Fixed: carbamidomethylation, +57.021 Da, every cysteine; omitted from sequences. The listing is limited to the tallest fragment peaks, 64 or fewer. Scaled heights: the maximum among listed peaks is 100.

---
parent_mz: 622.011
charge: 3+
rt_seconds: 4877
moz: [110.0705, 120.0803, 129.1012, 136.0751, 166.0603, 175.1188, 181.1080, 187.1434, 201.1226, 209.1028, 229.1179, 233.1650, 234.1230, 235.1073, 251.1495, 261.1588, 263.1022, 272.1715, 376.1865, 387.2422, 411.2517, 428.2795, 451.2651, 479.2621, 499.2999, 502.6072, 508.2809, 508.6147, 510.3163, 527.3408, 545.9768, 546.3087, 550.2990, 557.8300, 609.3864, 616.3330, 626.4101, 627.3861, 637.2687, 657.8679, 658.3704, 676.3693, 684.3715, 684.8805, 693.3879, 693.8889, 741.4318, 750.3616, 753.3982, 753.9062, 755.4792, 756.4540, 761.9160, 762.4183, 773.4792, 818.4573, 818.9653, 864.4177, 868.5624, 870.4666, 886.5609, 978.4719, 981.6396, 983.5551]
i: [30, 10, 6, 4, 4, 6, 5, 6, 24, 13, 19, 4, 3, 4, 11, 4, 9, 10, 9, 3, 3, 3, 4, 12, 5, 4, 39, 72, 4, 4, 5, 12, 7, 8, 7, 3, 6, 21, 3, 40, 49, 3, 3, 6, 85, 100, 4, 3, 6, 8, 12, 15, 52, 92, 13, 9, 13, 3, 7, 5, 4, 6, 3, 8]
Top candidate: DLIHAAENNIFVVRPR [0.99]
Elemental formula: C83H134N26O23
Explained intensity: 85%
Backbone bonds with an ion: 12 of 15
Source protein: Transmembrane protein (TGME49_253370, S8GTD8)
Residues: 270-285
Precursor neutral mass: 1863.011 Da
Residues the ladder does not order: D1-L2, A6-E7, V13-R14
Marked peaks: y12++ isotope 693.89, y13++ isotope 762.42, y12++ 693.39, y13+++ isotope 508.61, y13++ 761.92, y11++ isotope 658.37, y11++ 657.87, y13+++ 508.28, immonium H 110.07, a2 201.12, b2 229.12, y6-NH3 756.45, y14++ isotope 818.97, y6 773.48, int(HA) 209.10, b4 479.26, int(IH) 251.15, immonium F 120.08, y2 272.17, y14++ 818.46, y13-NH3++ isotope 753.91, y9++ 557.83, b5 550.30, y5-NH3 609.39, b9 978.47, y5 626.41, y13-NH3++ 753.40, y1 175.12, y12-NH3++ 684.88, int(HA-CO) 181.11, y14+++ 545.98, int(IF) 261.16, y4 527.34, a4 451.27, y4-NH3 510.32, int(IF-CO) 233.17, y7 886.56, b8 864.42, p-NH3+++ 616.33, y3-NH3 411.25, y6++ 387.24

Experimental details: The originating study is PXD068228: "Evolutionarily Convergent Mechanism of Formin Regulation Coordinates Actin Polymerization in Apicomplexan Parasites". The origin of the sample is Toxoplasma gondii ME49. The proteins were cleaved with trypsin. Acquired on Orbitrap Eclipse.